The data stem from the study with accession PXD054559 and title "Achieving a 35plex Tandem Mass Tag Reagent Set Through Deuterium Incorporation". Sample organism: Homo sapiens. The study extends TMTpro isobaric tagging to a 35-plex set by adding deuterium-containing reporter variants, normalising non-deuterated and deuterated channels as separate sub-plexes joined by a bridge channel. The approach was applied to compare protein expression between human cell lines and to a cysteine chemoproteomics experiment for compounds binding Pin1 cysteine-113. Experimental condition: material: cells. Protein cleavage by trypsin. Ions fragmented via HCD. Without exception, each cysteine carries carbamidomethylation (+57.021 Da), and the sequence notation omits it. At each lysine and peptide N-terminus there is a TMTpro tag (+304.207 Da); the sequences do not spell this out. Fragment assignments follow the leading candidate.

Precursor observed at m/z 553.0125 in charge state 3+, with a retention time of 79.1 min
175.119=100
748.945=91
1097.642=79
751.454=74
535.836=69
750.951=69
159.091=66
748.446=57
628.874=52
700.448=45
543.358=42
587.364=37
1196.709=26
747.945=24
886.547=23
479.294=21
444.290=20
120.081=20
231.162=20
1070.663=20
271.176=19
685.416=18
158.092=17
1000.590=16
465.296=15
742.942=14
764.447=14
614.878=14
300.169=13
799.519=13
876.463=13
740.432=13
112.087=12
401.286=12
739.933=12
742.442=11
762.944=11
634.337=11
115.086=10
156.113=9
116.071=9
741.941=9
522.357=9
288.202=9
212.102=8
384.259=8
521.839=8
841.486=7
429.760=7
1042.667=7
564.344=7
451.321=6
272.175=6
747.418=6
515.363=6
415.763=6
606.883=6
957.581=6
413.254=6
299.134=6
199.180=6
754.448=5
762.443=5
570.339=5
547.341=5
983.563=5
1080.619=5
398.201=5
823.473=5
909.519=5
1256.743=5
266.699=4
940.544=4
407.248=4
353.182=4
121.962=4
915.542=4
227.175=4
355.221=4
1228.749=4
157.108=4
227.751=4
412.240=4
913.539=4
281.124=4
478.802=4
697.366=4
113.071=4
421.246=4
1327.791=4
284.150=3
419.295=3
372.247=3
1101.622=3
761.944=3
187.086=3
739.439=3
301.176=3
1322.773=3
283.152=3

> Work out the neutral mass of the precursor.
1656.016 Da, calculated as (m/z − 1.00728) × 3.

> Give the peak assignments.
m/z 175.119: y1
m/z 288.202: y2
m/z 401.286: y3
m/z 587.364: y4
m/z 700.448: y5
m/z 799.519: y6
m/z 886.547: y7
m/z 1000.590: y8
m/z 1097.642: y9
m/z 1196.709: y10
m/z 231.162: b1++
m/z 429.760: b5++
m/z 957.581: b6
m/z 479.294: b6++
m/z 1070.663: b7
m/z 535.836: b7++
m/z 1256.743: b8
m/z 628.874: b8++
m/z 685.416: b9++
m/z 157.108: y1-H2O
m/z 158.092: y1-NH3
m/z 271.176: y2-NH3
m/z 384.259: y3-NH3
m/z 570.339: y4-NH3
m/z 983.563: y8-NH3
m/z 1080.619: y9-NH3
m/z 543.358: b2-NH3
m/z 754.448: b4-NH3
m/z 841.486: b5-NH3
m/z 421.246: b5-NH3++
m/z 940.544: b6-NH3
m/z 1042.667: a7
m/z 1228.749: a8
m/z 547.341: parent-NH3+++
m/z 199.180: internal LL-CO
m/z 212.102: internal PN
m/z 227.175: internal LL
m/z 272.175: internal LW-CO
m/z 281.124: internal PNS-H2O
m/z 299.134: internal PNS
m/z 300.169: internal LW
m/z 398.201: internal VPNS
m/z 413.254: internal LWL
m/z 697.366: internal PNSVLW
m/z 112.087: R-NH3 immonium
m/z 159.091: W immonium

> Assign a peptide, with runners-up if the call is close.
1. RVPNSVLWLLR | very strong